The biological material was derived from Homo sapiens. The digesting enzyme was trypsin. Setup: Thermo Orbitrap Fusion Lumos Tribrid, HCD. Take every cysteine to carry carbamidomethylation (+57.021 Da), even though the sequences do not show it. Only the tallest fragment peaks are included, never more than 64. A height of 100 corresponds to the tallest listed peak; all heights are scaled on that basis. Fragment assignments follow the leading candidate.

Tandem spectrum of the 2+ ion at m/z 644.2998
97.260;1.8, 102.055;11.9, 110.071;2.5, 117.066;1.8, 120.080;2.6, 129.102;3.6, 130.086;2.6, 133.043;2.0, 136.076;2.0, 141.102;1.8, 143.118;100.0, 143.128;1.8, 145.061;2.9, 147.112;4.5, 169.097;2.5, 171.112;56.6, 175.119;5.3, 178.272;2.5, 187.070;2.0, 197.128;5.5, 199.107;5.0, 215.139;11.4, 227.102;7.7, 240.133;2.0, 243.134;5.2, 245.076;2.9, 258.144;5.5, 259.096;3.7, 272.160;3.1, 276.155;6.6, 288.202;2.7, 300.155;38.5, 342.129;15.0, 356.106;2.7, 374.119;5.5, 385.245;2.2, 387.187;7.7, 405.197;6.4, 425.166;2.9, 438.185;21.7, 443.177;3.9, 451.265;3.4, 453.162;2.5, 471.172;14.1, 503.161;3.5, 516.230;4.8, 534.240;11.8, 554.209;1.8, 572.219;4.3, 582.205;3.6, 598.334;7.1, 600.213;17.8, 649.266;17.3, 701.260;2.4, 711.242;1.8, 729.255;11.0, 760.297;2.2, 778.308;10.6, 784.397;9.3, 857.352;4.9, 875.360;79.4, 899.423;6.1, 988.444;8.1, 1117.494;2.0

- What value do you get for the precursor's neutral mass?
  1286.585 Da = 2 × (m/z − 1.00728).

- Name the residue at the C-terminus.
  Lysine (K)

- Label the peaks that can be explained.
  147.11 (y1 +K), 276.16 (y2 +E), 405.20 (y3 +E), 534.24 (y4 +E), 649.27 (y5 +D), 778.31 (y6 +E), 875.36 (y7 +P), 438.19 (y7++), 988.44 (y8 +L), 1117.49 (y9 +E), 171.11 (b2 +GL), 300.16 (b3 +E), 129.10 (y1-H2O), 130.09 (y1-NH3), 258.14 (y2-H2O), 387.19 (y3-H2O), 516.23 (y4-H2O), 760.30 (y6-H2O), 857.35 (y7-H2O), 143.12 (a2), 272.16 (a3), 199.11 (int PE-CO), 215.14 (int LE-CO), 227.10 (int PE), 243.13 (int LE), 245.08 (int ED), 342.13 (int PED), 356.11 (int EDE-H2O), 374.12 (int EDE), 471.17 (int PEDE), 503.16 (int EDEE), 600.21 (int PEDEE), 729.26 (int PEDEEE), 102.06 (immonium E)

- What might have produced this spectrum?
  GLELPEDEEEK
Certainty: secure

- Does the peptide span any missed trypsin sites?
  Zero.

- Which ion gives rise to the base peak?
  You are looking at a2 at m/z 143.118, which corresponds to the first 2 residues (GL), charge 1+, minus CO.